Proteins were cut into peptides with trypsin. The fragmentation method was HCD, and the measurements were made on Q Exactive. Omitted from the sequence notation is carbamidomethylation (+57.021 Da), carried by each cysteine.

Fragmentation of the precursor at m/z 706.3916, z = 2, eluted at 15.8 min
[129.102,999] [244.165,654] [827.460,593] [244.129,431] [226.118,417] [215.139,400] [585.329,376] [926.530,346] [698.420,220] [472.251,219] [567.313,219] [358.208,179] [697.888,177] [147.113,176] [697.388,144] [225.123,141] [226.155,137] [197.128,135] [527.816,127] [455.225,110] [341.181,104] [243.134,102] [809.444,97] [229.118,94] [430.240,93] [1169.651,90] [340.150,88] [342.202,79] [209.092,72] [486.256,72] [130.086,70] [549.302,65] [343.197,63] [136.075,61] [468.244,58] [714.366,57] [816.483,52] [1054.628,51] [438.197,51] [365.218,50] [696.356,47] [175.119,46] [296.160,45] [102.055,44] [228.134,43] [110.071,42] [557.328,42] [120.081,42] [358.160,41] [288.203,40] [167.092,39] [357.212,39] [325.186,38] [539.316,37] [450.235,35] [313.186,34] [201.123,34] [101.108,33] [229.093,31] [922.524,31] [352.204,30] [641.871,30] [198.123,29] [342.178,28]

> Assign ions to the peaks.
y1 +K 147.113
y2 +P 244.165
y3 +N 358.208
y4 +N 472.251
y6 +LI 698.420
y8 +VE 926.530
y9 +K 1054.628
y9^2 527.816
y10 +D 1169.651
y11^2 +L 641.871
b2 +EL 243.134
b3 +D 358.160
b4 +K 486.256
b5 +V 585.329
b6 +E 714.366
y1-18 129.102
y1-17 130.086
y2-18 226.155
y3-17 341.181
y4-17 455.225
b2-18 225.123
b3-18 340.150
b4-18 468.244
b5-18 567.313
b6-18 696.356
b7-18 809.444
b8-18 922.524
a1 102.055
a2 215.139
a5 557.328
precursor-18^2 697.388
internal LD-28 201.123
internal IN 228.134
internal NN 229.093
internal LD 229.118
internal DK 244.129
internal INN 342.178
internal VEL 342.202
internal DKV 343.197
internal LDK 357.212
immonium K 101.108
precursor-18^2 iso1 697.888

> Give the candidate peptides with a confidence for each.
ELDKVELINNPK
Est. probability: 99%

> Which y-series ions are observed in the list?
y1, y2, y3, y4, y6, y8, y9, y10 and y11.

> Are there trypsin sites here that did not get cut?
1: after K4.

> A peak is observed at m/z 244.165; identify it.
The peak at m/z 244.165 is y2: the last 2 residues (PK), charge 1+.

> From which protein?
Glycosyl transferase group 1 (Cthe_3114, A3DK30, Acetivibrio thermocellus), residues 32 to 43.